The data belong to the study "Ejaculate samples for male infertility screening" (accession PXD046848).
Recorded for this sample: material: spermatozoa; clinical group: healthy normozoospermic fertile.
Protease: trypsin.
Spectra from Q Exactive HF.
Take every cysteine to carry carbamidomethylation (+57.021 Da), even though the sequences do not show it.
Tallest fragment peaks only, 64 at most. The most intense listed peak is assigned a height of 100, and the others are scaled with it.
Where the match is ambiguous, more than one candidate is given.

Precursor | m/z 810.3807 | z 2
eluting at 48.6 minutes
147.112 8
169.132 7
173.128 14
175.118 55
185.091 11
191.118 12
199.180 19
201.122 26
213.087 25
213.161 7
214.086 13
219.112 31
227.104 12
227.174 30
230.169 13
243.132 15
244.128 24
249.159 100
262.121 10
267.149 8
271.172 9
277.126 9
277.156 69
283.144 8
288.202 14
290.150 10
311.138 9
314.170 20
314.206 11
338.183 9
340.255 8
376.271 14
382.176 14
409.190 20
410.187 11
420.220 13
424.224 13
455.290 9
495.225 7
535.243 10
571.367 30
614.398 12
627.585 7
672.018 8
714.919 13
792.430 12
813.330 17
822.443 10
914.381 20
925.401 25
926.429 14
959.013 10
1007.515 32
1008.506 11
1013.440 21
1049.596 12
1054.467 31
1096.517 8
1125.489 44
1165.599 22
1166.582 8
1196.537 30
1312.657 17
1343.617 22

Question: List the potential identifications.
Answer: IYFAAEDTNFCIR (99%)

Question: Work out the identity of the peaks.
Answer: y1+ 175.118 | y2+ 288.202 | y7+ 925.401 | y8+ 1054.467 | y9+ 1125.489 | y10+ 1196.537 | y11+ 1343.617 | b2+ 277.156 | b3+ 424.224 | y2-NH3+ 271.172 | a2+ 249.159 | int(FAA) 290.150 | int(YFA) 382.176
Further peaks fit a co-eluting peptide: SLLFM(ox)VTYDDGSTR/2 at m/z 810.89, with b2+ 201.122 | b3+ 314.206 | y4+ 420.220 | y5+ 535.243 | y8+ 914.381